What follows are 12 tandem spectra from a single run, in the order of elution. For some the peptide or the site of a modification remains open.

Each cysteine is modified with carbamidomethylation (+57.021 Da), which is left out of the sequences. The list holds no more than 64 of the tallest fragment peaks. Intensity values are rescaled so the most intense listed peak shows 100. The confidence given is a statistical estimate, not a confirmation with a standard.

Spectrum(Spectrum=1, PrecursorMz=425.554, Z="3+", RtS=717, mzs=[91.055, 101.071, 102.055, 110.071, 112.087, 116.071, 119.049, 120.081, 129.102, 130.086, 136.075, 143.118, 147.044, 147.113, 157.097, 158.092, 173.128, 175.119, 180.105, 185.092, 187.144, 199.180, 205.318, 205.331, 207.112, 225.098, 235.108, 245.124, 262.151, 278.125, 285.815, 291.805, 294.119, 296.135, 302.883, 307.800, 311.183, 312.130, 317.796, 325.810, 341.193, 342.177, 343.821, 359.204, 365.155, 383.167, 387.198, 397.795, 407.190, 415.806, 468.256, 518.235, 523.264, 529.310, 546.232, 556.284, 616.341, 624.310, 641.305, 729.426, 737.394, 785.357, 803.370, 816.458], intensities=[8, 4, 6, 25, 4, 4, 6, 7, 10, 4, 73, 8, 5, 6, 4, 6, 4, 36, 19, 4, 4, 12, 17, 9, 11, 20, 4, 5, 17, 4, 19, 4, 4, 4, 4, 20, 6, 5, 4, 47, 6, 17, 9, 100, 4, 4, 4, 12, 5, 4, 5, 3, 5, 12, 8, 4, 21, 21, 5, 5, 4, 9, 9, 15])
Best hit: YASHSISGIPSR (prob. 75%)
Fragment ions:
m/z 110.07: immonium H
m/z 112.09: immonium R-NH3
m/z 136.08: immonium Y
m/z 157.10: internal PS-CO
m/z 158.09: y1-NH3
m/z 175.12: y1
m/z 180.11: y3++
m/z 185.09: internal PS
m/z 207.11: a2
m/z 225.10: internal SH
m/z 235.11: b2
m/z 245.12: y2-NH3
m/z 262.15: y2
m/z 278.13: internal ASH-H2O
m/z 294.12: internal SHS-H2O
m/z 296.14: internal ASH
m/z 312.13: internal SHS
m/z 341.19: y3-H2O
m/z 342.18: y3-NH3
m/z 359.20: y3
m/z 383.17: internal ASHS
m/z 468.26: y9-H2O++
m/z 518.24: a5
m/z 529.31: y5
m/z 546.23: b5
m/z 616.34: y6
m/z 641.31: b6-H2O
m/z 729.43: y7
m/z 785.36: b8-H2O
m/z 803.37: b8
m/z 816.46: y8

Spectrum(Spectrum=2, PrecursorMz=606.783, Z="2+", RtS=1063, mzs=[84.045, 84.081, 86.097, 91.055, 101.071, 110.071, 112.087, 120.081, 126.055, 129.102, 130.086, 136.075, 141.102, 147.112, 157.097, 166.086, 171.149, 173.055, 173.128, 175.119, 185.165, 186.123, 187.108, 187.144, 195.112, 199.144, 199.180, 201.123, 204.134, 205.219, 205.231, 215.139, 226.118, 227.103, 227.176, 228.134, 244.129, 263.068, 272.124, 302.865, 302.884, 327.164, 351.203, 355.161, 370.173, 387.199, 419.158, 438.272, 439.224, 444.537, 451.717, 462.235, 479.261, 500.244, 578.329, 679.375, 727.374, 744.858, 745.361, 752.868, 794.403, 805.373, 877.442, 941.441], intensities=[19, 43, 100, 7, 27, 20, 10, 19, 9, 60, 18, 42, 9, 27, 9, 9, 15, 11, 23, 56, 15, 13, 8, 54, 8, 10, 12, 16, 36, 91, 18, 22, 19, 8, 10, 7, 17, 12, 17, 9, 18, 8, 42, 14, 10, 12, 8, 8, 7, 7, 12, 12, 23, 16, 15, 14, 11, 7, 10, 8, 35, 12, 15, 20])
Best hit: N[+0.9840]GVM[+15.9949]DTVQFGK (prob. 98%)
PTMs: deamidation on N1 and oxidation on M4
Chemical formula: C51H81N13O19S
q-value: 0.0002
Taxon: Mus musculus
Fragment ions:
m/z 84.05: immonium Q-NH3
m/z 84.08: immonium K-NH3
m/z 101.07: immonium Q
m/z 120.08: immonium F
m/z 129.10: y1-H2O
m/z 130.09: y1-NH3
m/z 147.11: y1
m/z 173.06: b2
m/z 186.12: y2-H2O
m/z 187.11: y2-NH3
m/z 204.13: y2
m/z 244.13: a3
m/z 272.12: b3
m/z 351.20: y3
m/z 355.16: b4-CH4SO
m/z 419.16: b4
m/z 462.24: y4-NH3
m/z 479.26: y4
m/z 578.33: y5
m/z 679.38: y6
m/z 794.40: y7
m/z 877.44: y8-CH4SO
m/z 941.44: y8

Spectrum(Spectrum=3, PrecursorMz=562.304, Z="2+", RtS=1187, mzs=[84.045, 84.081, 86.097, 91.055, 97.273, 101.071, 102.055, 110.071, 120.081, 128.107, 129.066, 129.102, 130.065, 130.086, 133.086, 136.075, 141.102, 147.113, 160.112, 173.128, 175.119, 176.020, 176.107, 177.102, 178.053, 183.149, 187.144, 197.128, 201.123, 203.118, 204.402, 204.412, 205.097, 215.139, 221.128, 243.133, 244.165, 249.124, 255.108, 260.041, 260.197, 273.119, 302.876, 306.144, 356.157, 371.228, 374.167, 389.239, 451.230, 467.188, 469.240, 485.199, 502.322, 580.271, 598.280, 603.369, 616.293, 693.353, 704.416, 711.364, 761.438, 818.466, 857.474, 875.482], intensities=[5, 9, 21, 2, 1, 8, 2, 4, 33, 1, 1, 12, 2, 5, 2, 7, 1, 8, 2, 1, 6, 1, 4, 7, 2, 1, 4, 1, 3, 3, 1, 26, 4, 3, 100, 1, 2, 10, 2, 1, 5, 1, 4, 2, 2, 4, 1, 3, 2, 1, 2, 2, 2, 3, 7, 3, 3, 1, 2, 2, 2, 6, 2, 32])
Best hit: TFGGGTTLEIK (prob. 75%)
Fragment ions:
m/z 84.05: immonium E-H2O
m/z 84.08: immonium K-NH3
m/z 86.10: immonium L/I
m/z 102.06: immonium E
m/z 120.08: immonium F
m/z 129.10: y1-H2O
m/z 130.09: y1-NH3
m/z 147.11: y1
m/z 177.10: internal FG-CO
m/z 187.14: internal TL-CO
m/z 197.13: internal TL-H2O
m/z 205.10: internal FG
m/z 215.14: internal TL
m/z 221.13: a2
m/z 243.13: internal LE
m/z 249.12: b2
m/z 260.20: y2
m/z 273.12: internal GGGT
m/z 306.14: b3
m/z 371.23: y3-H2O
m/z 389.24: y3
m/z 502.32: y4
m/z 603.37: y5
m/z 704.42: y6
m/z 761.44: y7
m/z 818.47: y8
m/z 857.47: y9-H2O
m/z 875.48: y9

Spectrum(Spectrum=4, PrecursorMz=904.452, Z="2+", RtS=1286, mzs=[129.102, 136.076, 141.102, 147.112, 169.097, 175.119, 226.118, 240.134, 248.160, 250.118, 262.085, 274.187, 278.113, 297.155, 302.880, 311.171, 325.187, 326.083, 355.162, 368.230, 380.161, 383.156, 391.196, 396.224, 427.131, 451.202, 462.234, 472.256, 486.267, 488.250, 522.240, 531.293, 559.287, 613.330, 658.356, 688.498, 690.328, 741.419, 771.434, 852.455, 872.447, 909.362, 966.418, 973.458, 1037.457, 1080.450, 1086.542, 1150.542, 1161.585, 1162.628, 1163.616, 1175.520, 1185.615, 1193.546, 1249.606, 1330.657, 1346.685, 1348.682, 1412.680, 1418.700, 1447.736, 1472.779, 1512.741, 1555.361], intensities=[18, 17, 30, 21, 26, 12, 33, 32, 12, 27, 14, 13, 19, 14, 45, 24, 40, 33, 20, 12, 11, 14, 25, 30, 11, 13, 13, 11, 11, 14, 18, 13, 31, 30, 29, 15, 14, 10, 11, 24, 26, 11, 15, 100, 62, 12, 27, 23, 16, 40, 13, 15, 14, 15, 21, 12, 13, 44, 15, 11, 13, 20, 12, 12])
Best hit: APQVYVLPPPAEEM[+15.9949]TK and a sodium ion in place of a proton (+21.982 Da), position not fixed by the fragments (prob. 60%); APQVYVLP[+15.9949]PPAEEMTK and a sodium ion in place of a proton (+21.982 Da), position not fixed by the fragments (prob. 10%); APQVYVLPP[+15.9949]PAEEMTK plus a sodium ion in place of a proton (+21.982 Da), site not determined (prob. 10%); APQVYVLPPP[+15.9949]AEEMTK plus a sodium ion in place of a proton (+21.982 Da), site not determined (prob. 10%)
Positional isomers that this scan does not fully resolve.
Fragment ions (top candidate):
m/z 129.10: y1-H2O
m/z 136.08: immonium Y
m/z 141.10: a2
m/z 147.11: y1
m/z 169.10: b2
m/z 248.16: y2
m/z 297.16: b3
m/z 325.19: internal PQV
m/z 368.23: a4
m/z 391.20: internal QVY
m/z 396.22: b4
m/z 488.25: internal PQVY
m/z 531.29: a5
m/z 559.29: b5
m/z 658.36: b6
m/z 771.43: b7
m/z 872.45: precursor-CH4SO++
m/z 973.46: y9-CH4SO
m/z 1037.46: y9
m/z 1086.54: y10-CH4SO
m/z 1150.54: y10
m/z 1185.62: y11-CH4SO
m/z 1249.61: y11
m/z 1348.68: y12-CH4SO
m/z 1412.68: y12
m/z 1447.74: y13-CH4SO

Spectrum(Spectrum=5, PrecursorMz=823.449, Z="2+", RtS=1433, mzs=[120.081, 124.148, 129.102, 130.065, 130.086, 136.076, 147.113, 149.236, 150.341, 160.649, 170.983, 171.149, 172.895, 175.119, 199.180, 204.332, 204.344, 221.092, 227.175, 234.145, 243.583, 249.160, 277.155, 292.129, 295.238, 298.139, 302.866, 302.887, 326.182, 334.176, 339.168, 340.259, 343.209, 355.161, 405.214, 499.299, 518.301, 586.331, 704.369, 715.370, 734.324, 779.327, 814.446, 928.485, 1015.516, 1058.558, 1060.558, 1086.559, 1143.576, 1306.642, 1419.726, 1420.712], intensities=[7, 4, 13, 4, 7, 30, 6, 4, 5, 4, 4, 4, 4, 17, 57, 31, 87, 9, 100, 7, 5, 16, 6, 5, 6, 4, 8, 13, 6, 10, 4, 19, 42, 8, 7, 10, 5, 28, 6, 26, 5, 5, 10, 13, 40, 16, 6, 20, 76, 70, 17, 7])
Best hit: LLIYGASNVESGVPAR (prob. 75%)
Fragment ions:
m/z 136.08: immonium Y
m/z 175.12: y1
m/z 199.18: a2
m/z 221.09: internal YG
m/z 227.18: b2
m/z 249.16: internal IY-CO
m/z 277.16: internal IY
m/z 292.13: internal YGA
m/z 326.18: y3-NH3
m/z 334.18: internal IYG
m/z 340.26: b3
m/z 343.21: y3
m/z 405.21: internal IYGA
m/z 499.30: y5
m/z 586.33: y6
m/z 715.37: y7
m/z 814.45: y8
m/z 928.49: y9
m/z 1015.52: y10
m/z 1060.56: b10
m/z 1086.56: y11
m/z 1143.58: y12
m/z 1306.64: y13
m/z 1419.73: y14

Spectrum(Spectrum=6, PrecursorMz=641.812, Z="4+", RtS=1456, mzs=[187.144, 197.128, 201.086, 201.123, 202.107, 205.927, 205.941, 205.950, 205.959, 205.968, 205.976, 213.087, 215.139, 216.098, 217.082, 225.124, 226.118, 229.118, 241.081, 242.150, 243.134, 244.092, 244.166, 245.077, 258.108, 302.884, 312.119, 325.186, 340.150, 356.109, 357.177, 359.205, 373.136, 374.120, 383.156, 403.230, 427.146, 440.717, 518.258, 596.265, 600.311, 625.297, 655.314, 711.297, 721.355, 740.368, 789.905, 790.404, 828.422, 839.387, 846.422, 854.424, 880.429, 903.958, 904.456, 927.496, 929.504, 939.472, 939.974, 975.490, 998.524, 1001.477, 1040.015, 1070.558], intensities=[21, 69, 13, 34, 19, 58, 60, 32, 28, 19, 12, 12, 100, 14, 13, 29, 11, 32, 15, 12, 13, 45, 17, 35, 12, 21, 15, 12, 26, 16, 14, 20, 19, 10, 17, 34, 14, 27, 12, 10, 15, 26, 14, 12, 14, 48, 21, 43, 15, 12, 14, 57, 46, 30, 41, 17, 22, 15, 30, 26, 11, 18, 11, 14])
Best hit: unknown

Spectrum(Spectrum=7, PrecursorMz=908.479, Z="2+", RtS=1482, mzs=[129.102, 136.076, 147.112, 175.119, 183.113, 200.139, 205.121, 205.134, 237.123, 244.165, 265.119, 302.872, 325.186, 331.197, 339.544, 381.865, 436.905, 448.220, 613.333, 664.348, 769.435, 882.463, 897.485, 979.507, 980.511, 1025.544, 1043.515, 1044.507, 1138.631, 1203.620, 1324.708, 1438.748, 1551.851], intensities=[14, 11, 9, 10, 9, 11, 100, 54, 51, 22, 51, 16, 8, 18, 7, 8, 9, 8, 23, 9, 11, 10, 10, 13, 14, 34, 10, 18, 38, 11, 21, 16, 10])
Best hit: TYLNWLQQRP[+15.9949]GQAPK (prob. 45%)
Fragment ions:
m/z 129.10: y1-H2O
m/z 136.08: immonium Y
m/z 147.11: y1
m/z 237.12: a2
m/z 244.17: y2
m/z 265.12: b2
m/z 613.33: y6
m/z 769.44: y7
m/z 897.49: y8
m/z 1025.54: y9
m/z 1138.63: y10
m/z 1203.62: b9
m/z 1324.71: y11
m/z 1438.75: y12
m/z 1551.85: y13

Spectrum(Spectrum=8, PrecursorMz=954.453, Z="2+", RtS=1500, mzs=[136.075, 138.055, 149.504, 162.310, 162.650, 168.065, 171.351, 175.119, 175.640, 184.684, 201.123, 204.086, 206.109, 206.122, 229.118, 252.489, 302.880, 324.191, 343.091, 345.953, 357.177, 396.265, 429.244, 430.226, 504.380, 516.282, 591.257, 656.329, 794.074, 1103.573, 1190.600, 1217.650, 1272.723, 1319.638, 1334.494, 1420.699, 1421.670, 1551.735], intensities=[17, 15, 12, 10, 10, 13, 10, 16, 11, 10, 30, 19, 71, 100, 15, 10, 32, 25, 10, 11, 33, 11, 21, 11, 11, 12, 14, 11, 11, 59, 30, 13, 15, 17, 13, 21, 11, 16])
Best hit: DIQMTQ[+0.9840]SPSSLSASLGER (prob. 90%)
PTMs: deamidation on Q6
Chemical formula: C77H130N22O32S
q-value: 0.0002
Fragment ions:
m/z 175.12: y1
m/z 201.12: a2
m/z 229.12: b2
m/z 357.18: b3
m/z 1103.57: y11
m/z 1190.60: y12
m/z 1319.64: y13
m/z 1420.70: y14
m/z 1551.74: y15

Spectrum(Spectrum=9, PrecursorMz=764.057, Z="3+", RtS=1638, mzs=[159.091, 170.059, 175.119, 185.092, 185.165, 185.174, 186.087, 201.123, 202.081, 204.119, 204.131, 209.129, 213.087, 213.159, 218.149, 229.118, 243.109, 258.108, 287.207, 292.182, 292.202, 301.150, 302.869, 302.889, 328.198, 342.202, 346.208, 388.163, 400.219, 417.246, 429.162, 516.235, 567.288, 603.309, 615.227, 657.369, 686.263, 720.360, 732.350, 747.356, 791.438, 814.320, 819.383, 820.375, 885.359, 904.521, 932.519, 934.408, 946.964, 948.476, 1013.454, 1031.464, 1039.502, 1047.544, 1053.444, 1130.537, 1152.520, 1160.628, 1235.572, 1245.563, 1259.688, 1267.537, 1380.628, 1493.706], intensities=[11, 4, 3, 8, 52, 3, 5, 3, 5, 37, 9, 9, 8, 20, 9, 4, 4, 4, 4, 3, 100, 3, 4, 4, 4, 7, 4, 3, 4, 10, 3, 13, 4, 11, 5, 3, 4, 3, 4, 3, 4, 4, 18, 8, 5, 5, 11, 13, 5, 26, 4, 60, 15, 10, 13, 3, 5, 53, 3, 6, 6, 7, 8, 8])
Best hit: LVGQGATAVLLDVPDSEGEAQAK, carrying a sodium ion in place of a proton (+21.982 Da) at an undetermined site (prob. 90%)
Taxon: Mus musculus
Fragment ions:
m/z 185.09: internal PD-CO
m/z 185.17: a2
m/z 186.09: internal GQ
m/z 201.12: y2-NH3
m/z 209.13: y4++
m/z 213.09: internal PD
m/z 213.16: b2
m/z 218.15: y2
m/z 243.11: internal GQG
m/z 258.11: internal GEA
m/z 301.15: internal GATA
m/z 328.20: y3-H2O
m/z 346.21: y3
m/z 400.22: y4-NH3
m/z 417.25: y4
m/z 429.16: internal PDSE
m/z 516.24: y10++
m/z 603.31: y6
m/z 615.23: internal PDSEGE
m/z 732.35: y7
m/z 747.36: y14++
m/z 819.38: y8
m/z 934.41: y9
m/z 946.96: y19++
m/z 1013.45: y10-H2O
m/z 1031.46: y10
m/z 1039.50: y21++
m/z 1130.54: y11
m/z 1160.63: b12
m/z 1259.69: b13
m/z 1267.54: y12
m/z 1380.63: y13
m/z 1493.71: y14

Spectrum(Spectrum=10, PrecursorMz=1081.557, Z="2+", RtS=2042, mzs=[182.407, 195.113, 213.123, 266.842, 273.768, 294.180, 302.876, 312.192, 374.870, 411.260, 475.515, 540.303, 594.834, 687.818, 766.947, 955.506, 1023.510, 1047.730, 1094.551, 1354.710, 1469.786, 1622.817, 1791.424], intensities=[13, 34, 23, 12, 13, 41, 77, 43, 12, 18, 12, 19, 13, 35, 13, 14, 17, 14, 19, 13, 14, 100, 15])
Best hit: [+26.0157]-VSVVEPGNFIAATSLYSPER (prob. 40%)
Fragment ions:
m/z 195.11: b2-H2O
m/z 213.12: b2
m/z 294.18: b3-H2O
m/z 312.19: b3
m/z 411.26: b4
m/z 540.30: b5
m/z 1023.51: y9
m/z 1094.55: y10
m/z 1354.71: y12
m/z 1622.82: y15

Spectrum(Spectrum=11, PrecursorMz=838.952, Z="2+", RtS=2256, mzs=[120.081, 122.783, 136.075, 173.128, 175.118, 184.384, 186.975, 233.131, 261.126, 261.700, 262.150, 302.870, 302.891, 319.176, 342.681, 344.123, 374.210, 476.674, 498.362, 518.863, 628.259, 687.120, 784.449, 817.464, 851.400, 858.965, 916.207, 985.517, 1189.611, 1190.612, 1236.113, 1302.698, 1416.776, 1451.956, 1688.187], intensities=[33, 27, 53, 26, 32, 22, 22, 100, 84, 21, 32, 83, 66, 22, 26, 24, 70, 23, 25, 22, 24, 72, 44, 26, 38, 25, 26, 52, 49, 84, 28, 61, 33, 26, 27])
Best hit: M[+15.9949]IILGFSNPINWVR via the M+1 peak (prob. 90%)
PTMs: oxidation on M1
Chemical formula: C78H122N20O19S
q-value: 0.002
Taxon: Mus musculus
Fragment ions:
m/z 120.08: immonium F
m/z 175.12: y1
m/z 233.13: a2
m/z 261.13: b2
m/z 374.21: b3
m/z 784.45: y6
m/z 985.52: y8
m/z 1189.61: y10
m/z 1190.61: y10 M+1
m/z 1302.70: y11

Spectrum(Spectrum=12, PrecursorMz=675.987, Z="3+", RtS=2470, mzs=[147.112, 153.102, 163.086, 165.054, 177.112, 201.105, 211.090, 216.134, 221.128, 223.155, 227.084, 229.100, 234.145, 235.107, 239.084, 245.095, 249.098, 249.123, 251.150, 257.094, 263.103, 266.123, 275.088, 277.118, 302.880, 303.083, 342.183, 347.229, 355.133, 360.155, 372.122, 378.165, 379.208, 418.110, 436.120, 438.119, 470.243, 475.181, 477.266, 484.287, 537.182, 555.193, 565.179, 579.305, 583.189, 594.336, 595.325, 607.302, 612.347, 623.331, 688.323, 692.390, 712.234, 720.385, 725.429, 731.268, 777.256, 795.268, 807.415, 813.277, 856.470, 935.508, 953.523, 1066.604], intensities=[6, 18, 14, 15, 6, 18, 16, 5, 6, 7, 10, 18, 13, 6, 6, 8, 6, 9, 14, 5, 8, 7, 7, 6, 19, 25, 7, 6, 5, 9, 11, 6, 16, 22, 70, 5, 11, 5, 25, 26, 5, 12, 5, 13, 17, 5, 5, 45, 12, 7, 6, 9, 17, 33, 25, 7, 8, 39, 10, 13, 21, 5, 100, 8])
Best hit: [+42.0106]-M[+15.9949]MDFETFLPMLQHISK (prob. 75%); [+42.0106]-MM[+15.9949]DFETFLPMLQHISK (prob. 10%)
Positional isomers that this scan does not fully resolve.
Taxon: Mus musculus
Fragment ions (top candidate):
m/z 147.11: y1
m/z 201.11: internal PM-CO
m/z 216.13: y2-H2O
m/z 221.13: internal TF-CO
m/z 223.16: internal HI-CO
m/z 229.10: internal PM
m/z 234.15: y2
m/z 235.11: internal DF-CO
m/z 249.12: internal TF
m/z 251.15: internal HI
m/z 257.09: b2-CH4SO
m/z 263.10: internal DF
m/z 266.12: internal QH
m/z 277.12: internal FE
m/z 303.08: b2-H2O
m/z 342.18: internal LPM
m/z 347.23: y3
m/z 360.16: internal FET-H2O
m/z 372.12: b3-CH4SO
m/z 378.17: internal FET
m/z 379.21: internal LQH
m/z 418.11: b3-H2O
m/z 436.12: b3
m/z 470.24: internal PMLQ
m/z 477.27: y8++
m/z 484.29: y4
m/z 555.19: a4
m/z 565.18: b4-H2O
m/z 583.19: b4
m/z 594.34: y5-H2O
m/z 595.33: y5-NH3
m/z 607.30: internal PMLQH
m/z 612.35: y5
m/z 712.23: b5
m/z 720.39: internal PMLQHI
m/z 725.43: y6
m/z 795.27: b6-H2O
m/z 813.28: b6
m/z 856.47: y7
m/z 935.51: y8-H2O
m/z 953.52: y8
m/z 1066.60: y9

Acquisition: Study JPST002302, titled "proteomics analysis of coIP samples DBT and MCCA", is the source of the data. Sample origin: Mus musculus. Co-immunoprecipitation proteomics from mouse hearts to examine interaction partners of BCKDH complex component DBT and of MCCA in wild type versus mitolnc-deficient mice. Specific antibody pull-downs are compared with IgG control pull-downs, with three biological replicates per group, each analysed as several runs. The sample: genotype: wild type; treatment: IgG control pull-down. Enzyme: trypsin. Instrument = Q Exactive; fragmentation = HCD.